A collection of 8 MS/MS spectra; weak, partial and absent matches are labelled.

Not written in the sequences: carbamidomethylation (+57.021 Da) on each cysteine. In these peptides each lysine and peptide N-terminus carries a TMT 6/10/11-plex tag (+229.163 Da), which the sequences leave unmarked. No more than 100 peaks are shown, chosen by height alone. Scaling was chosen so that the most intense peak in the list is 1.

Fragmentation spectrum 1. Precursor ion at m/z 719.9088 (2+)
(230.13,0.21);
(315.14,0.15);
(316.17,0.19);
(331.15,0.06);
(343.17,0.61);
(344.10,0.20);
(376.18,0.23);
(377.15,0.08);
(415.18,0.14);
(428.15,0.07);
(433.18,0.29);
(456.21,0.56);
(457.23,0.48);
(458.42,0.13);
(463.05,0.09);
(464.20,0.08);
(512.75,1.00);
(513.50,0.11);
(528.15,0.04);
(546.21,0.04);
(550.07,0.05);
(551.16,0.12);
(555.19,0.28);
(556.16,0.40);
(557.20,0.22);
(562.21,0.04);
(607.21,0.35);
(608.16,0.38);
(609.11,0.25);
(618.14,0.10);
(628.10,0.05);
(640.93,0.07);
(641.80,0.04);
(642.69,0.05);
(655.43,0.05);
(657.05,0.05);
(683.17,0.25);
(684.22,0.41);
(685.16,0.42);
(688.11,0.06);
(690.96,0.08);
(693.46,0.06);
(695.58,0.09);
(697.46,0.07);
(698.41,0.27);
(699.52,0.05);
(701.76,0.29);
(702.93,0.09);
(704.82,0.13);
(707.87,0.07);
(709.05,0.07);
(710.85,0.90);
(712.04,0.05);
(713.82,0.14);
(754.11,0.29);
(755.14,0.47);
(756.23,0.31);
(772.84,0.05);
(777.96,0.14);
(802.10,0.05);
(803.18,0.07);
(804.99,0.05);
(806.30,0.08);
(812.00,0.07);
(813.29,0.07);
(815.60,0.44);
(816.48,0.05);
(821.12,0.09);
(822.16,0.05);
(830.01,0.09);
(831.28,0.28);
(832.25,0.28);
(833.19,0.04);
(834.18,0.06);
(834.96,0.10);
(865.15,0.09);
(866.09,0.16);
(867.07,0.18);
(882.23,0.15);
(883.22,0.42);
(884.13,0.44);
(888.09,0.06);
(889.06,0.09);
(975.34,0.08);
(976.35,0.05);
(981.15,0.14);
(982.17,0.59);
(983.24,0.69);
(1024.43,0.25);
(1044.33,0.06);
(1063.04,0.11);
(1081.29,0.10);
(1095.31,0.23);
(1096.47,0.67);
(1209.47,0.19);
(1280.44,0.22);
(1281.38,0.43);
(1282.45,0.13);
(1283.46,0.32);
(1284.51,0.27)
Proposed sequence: no reliable match
Observed mass: 1437.803 Da

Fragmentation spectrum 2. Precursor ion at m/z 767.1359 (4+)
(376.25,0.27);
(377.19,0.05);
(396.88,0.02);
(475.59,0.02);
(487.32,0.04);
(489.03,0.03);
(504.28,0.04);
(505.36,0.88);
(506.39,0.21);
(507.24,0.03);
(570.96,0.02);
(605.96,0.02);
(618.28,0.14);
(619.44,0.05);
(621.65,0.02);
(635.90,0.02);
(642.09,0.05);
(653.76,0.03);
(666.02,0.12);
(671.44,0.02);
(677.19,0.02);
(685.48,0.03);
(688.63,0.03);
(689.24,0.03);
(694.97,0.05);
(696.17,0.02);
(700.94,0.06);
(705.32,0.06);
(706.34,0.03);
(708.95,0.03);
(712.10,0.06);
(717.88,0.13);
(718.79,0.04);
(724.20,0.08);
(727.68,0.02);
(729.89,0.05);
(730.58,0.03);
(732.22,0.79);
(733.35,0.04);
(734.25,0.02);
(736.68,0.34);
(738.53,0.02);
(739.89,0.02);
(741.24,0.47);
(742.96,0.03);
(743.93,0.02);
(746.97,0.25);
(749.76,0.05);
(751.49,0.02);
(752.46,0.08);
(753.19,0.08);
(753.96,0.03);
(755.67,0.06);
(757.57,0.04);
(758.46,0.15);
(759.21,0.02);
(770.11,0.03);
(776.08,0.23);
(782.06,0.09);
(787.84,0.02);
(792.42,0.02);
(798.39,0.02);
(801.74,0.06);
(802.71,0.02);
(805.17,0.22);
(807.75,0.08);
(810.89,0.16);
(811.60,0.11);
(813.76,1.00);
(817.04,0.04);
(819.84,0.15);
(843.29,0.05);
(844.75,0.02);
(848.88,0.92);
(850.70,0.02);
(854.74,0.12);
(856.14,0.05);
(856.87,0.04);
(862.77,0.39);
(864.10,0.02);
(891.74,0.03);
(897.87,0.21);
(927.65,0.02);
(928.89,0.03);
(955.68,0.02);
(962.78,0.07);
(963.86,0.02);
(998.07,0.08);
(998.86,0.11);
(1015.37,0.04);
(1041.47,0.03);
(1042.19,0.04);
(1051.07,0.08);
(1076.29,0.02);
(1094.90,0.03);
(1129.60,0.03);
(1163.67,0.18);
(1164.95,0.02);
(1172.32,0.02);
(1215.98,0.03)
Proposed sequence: unknown
Observed mass: 3064.514 Da

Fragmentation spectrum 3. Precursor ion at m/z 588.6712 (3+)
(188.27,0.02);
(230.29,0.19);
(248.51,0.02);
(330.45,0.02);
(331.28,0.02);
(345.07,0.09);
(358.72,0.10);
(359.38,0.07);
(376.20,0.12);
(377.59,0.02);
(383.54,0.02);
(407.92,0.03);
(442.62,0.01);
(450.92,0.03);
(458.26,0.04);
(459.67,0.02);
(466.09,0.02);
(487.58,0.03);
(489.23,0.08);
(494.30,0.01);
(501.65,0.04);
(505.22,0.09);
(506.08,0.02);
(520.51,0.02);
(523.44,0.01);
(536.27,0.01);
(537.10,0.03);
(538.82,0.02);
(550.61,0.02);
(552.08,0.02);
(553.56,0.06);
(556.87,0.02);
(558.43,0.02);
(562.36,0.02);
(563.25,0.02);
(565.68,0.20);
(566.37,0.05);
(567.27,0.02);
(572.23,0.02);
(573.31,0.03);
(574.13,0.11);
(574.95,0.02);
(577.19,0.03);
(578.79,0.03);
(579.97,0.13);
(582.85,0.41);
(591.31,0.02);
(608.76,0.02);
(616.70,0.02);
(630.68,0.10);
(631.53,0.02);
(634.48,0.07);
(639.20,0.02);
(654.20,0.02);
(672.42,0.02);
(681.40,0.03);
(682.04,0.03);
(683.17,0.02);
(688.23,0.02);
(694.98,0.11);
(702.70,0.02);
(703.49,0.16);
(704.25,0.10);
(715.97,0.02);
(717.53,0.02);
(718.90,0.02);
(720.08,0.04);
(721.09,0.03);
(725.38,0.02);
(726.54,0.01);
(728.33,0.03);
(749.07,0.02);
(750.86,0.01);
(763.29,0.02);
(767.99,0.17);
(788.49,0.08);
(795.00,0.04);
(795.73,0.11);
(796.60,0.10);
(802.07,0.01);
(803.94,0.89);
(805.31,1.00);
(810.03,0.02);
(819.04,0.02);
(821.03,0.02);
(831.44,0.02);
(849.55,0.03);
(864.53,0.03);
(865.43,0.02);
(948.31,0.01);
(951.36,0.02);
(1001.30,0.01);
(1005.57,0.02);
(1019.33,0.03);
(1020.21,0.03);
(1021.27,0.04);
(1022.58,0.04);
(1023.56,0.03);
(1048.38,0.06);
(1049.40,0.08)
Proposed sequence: EKPSTEEEK - 90%
Formula: C68[13C]12H133N14[15N]3O26; Error: -0.2 ppm; Cleavages seen: 7 of 8; Species: Mus musculus; Observed mass: 1762.992 Da; Residues whose order the peaks leave open: P3-S4
Interpreted peaks: 358.72 = b2++; 376.20 = y1+; 450.92 = b4++; 505.22 = y2+; 506.08 = y2+ isotope; 565.68 = b6++; 582.85 = precursor-H2O+++; 630.68 = b7++; 634.48 = y3+; 694.98 = b8++; 703.49 = y8++; 763.29 = y4+; 864.53 = y5+; 865.43 = y5+ isotope; 1048.38 = y7+

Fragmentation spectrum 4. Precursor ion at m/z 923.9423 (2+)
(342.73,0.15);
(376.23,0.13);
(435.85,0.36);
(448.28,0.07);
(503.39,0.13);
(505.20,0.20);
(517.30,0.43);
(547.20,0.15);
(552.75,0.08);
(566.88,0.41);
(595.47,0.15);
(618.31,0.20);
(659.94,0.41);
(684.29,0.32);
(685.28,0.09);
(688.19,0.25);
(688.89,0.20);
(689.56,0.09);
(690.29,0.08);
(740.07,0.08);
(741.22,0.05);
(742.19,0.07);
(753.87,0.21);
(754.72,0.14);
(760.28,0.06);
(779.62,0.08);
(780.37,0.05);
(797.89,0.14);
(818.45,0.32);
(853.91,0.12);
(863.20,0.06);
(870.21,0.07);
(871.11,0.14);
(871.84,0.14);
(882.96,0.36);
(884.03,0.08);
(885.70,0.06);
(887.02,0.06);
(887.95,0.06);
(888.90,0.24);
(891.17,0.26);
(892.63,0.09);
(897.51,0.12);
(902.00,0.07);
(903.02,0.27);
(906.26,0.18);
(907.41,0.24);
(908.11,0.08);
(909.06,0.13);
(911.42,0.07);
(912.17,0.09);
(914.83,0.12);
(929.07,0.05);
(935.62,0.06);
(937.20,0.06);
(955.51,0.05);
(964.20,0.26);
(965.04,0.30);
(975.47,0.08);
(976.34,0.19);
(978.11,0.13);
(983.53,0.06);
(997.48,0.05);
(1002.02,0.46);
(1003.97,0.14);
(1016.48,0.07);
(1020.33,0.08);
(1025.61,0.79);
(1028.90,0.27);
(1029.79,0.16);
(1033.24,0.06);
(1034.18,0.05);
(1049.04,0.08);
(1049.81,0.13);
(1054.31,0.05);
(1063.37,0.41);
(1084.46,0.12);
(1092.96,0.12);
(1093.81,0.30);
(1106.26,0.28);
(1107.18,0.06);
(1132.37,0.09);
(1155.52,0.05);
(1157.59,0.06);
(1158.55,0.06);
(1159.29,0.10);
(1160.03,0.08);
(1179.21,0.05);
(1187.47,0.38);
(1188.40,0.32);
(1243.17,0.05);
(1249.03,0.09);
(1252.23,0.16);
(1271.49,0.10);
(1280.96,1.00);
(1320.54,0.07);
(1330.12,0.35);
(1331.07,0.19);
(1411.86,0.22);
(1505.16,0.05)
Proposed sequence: no peptide assigned
Observed mass: 1845.870 Da

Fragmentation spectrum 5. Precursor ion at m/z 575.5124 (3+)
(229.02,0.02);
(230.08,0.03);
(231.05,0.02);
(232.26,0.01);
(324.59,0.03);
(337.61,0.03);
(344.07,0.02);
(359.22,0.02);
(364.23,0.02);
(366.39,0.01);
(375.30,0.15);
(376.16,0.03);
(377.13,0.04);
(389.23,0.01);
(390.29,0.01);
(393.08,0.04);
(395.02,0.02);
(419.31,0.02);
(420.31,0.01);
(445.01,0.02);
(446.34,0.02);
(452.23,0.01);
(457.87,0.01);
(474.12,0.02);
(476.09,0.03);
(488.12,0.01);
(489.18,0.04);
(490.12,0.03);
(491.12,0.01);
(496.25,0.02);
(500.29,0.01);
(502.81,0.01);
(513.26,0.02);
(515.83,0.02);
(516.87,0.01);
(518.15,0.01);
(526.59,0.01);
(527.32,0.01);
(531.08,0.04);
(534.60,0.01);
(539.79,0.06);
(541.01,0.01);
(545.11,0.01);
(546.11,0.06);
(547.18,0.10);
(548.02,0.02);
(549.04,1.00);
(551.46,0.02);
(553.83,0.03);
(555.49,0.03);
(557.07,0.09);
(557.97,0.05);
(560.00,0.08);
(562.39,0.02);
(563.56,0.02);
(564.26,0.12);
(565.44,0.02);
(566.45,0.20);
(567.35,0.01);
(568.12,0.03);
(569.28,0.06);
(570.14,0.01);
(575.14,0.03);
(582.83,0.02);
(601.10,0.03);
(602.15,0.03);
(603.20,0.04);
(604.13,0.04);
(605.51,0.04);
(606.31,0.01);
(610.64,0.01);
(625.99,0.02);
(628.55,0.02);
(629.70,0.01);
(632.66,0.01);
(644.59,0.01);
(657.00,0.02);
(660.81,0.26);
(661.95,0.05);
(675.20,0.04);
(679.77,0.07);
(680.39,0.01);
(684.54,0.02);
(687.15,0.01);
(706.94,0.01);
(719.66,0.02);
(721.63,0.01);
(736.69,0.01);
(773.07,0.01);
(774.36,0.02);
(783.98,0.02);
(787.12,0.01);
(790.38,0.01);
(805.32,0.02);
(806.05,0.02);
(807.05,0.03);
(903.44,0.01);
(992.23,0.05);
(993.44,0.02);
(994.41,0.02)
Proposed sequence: unidentified
Observed mass: 1723.515 Da

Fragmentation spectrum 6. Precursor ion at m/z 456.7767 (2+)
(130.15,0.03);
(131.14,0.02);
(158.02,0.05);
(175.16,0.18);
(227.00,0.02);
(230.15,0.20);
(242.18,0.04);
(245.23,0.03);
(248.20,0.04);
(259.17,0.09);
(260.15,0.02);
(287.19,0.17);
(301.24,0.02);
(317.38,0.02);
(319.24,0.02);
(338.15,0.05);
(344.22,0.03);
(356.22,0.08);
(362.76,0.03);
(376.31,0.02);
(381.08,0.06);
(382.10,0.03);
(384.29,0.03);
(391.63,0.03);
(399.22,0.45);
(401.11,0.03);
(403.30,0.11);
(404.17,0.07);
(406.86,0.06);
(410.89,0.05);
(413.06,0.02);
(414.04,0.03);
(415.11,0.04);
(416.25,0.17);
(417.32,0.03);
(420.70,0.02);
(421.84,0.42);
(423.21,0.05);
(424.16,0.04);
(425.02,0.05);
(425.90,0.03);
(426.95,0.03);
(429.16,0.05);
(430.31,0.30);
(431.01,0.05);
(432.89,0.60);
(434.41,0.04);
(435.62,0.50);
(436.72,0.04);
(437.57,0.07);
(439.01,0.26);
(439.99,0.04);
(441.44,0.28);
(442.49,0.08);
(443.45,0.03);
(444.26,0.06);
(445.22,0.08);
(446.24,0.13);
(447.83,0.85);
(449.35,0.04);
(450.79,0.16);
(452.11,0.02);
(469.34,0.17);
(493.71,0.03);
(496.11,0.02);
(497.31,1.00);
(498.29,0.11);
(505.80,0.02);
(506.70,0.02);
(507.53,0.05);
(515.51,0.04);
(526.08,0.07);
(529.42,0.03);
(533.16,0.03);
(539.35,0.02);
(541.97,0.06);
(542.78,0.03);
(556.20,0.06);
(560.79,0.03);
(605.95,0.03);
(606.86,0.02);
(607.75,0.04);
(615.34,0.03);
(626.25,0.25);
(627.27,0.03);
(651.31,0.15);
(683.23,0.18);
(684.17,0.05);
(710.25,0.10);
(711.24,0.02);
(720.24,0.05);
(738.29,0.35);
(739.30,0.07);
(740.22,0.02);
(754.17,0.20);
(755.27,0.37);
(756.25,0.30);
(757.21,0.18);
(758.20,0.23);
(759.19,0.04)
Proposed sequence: GPLPGSR - 80% or something else - 20%
Observed mass: 911.539 Da
Interpreted peaks: 175.16 = y1+; 259.17 = a1+; 287.19 = b1+; 319.24 = y3+; 356.22 = a2+; 384.29 = b2+; 416.25 = y4+; 417.32 = y4+ isotope; 447.83 = precursor-H2O++; 469.34 = a3+; 497.31 = b3+; 498.29 = b3+ isotope; 626.25 = y6+; 627.27 = y6+ isotope; 651.31 = b5+; 738.29 = b6+; 739.30 = b6+ isotope

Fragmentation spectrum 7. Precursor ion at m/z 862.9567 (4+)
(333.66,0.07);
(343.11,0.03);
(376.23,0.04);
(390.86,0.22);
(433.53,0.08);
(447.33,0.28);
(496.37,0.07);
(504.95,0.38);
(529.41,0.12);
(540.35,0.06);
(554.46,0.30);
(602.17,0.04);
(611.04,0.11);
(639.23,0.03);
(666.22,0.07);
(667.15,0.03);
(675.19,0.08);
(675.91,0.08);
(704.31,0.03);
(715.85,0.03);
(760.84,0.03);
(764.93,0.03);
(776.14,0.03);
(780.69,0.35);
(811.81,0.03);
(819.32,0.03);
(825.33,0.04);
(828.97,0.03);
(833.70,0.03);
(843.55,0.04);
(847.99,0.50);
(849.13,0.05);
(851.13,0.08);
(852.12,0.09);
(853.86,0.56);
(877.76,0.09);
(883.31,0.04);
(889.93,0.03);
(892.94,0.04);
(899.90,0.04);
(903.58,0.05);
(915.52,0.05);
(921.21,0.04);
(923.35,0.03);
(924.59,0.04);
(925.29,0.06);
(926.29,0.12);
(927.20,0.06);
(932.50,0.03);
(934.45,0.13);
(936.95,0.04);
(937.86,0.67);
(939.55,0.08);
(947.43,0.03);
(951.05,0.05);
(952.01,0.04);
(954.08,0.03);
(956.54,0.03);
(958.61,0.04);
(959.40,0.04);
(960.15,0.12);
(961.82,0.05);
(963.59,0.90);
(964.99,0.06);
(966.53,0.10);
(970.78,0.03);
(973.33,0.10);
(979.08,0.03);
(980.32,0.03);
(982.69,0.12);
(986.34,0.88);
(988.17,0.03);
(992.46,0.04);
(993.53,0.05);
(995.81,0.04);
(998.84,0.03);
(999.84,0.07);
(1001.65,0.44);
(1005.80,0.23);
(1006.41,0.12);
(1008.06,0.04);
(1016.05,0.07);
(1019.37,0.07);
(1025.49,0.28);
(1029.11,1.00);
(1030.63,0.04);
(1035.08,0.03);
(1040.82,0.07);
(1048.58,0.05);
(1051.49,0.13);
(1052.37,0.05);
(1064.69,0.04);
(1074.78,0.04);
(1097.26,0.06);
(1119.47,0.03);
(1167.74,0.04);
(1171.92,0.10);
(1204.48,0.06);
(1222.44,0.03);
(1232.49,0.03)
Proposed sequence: not identified
Observed mass: 3447.798 Da

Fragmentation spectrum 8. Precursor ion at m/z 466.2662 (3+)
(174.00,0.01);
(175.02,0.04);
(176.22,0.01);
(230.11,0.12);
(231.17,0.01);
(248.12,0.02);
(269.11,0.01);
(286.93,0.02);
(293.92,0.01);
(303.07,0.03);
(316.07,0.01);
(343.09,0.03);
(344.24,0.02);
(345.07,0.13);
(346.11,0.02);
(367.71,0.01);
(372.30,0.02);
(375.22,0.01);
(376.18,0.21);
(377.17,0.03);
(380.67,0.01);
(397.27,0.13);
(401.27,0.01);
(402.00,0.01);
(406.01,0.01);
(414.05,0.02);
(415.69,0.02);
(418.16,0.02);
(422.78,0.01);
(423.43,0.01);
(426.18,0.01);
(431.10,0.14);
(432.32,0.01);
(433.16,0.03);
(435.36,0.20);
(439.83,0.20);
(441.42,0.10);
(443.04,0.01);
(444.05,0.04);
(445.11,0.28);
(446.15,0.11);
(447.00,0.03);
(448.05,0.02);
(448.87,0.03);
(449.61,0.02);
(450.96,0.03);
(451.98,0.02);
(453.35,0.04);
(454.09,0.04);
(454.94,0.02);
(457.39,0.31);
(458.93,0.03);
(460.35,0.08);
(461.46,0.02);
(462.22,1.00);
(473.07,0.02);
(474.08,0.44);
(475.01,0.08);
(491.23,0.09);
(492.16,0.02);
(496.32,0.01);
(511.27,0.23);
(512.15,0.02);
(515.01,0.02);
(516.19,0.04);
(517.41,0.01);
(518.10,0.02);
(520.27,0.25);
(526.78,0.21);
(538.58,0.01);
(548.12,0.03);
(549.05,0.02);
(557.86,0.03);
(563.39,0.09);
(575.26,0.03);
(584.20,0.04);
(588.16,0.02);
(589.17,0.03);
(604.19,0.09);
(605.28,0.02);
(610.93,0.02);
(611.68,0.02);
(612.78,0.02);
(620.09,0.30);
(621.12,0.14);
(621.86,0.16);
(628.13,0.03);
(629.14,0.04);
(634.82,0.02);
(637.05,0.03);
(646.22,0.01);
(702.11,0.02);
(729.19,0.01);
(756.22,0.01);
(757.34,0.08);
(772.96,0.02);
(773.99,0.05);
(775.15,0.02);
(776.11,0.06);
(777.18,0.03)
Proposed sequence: DEYRLDK - 80% or something else - 20%
Observed mass: 1395.777 Da
Interpreted peaks: 345.07 = b1+; 376.18 = y1+; 377.17 = y1+ isotope; 397.27 = b4++; 445.11 = b5-NH3++ or b5-H2O++; 460.35 = precursor-H2O+++; 462.22 = y5++; 474.08 = b2+; 475.01 = b2+ isotope; 491.23 = y2+; 492.16 = y2+ isotope; 511.27 = b6++; 526.78 = y6++; 604.19 = y3+; 605.28 = y3+ isotope

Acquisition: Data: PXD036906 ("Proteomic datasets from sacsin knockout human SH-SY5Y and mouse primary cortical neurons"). Taxonomy: Mus musculus. The protease here was trypsin. MS/MS fragmentation: CID. Expect fragment mass errors of up to 0.5 m/z.